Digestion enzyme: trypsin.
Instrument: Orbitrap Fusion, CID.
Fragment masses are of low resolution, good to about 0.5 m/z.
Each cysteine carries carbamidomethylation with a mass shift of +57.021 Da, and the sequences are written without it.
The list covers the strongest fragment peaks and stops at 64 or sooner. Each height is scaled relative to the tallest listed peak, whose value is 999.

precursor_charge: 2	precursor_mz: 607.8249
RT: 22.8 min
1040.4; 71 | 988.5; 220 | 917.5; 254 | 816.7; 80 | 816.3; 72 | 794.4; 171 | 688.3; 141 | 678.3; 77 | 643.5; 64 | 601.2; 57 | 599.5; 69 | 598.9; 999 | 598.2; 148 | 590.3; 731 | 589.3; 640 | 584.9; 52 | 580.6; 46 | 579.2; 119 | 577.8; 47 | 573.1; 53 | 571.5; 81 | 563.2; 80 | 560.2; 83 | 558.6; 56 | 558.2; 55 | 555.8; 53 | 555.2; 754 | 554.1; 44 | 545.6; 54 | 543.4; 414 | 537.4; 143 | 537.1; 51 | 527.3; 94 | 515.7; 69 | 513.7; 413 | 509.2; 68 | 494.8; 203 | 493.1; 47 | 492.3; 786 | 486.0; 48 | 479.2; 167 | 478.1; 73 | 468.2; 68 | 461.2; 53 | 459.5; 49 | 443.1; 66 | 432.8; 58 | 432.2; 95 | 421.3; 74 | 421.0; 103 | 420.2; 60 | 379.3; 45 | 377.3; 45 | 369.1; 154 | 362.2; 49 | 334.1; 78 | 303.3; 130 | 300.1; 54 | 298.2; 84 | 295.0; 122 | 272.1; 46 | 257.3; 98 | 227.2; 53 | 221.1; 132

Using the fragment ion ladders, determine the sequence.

Precursor m/z 607.8249, charge 2+, neutral mass 1213.635 Da.

The y ladder begins at 19.018 (water plus a proton) and is read from the C-terminus:
y2 303.3: +284.3 = a gap that may be F + H, or H + M(+15.99), or K/Q + R (this step gives no order)
y3 432.2: +128.9 = E
y4 560.2: +128.0 = K/Q
y5 688.3: +128.1 = K/Q
y7 917.5: +229.2 = a gap that may be D + N, or K/Q + T (this step gives no order)
y8 988.5: +71.0 = A
Subtracting the last y ion from MH+: 226.1 = a gap that may be E + P, or L/I + L/I (this step gives no order)

The b ions, taken from the N-terminus, build up from a proton (1.007):
b2 227.2: +226.2 = a gap that may be E + P, or L/I + L/I (this step gives no order)
b3 298.2: +71.0 = A
b5 527.3: +229.1 = a gap that may be D + N, or K/Q + T (this step gives no order)
b ion 1040.4: +513.1 = a stretch of undetermined residues
Beyond the last b ion, up to the whole peptide (MH+, less water): 156.2 = R

The complement of y 303.3 lies 128.1 from b 1040.4: K/Q

These steps get as far as <gap 226.2>A<gap 229.1>(K/Q)(K/Q)E(K/Q)R, leaving the gaps open.

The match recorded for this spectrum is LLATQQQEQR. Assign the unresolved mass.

The gap of 226.2 is LL, calculated 226.168.
The gap of 229.1 is TQ, calculated 229.106.
Its calculated mass is 1213.641 Da, and the precursor gives 1213.635.

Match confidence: 0.99
What each peak is: b(2) (227.2) | b(3) (298.2) | y(2) (303.3) | y(3) (432.2) | y(8)++ (494.8) | b(5)-H2O (509.2) | b(5) (527.3) | y(4) (560.2) | parent-H2O++ (598.9) | y(5) (688.3) | y(7) (917.5) | y(8) (988.5) | b(9) (1040.4)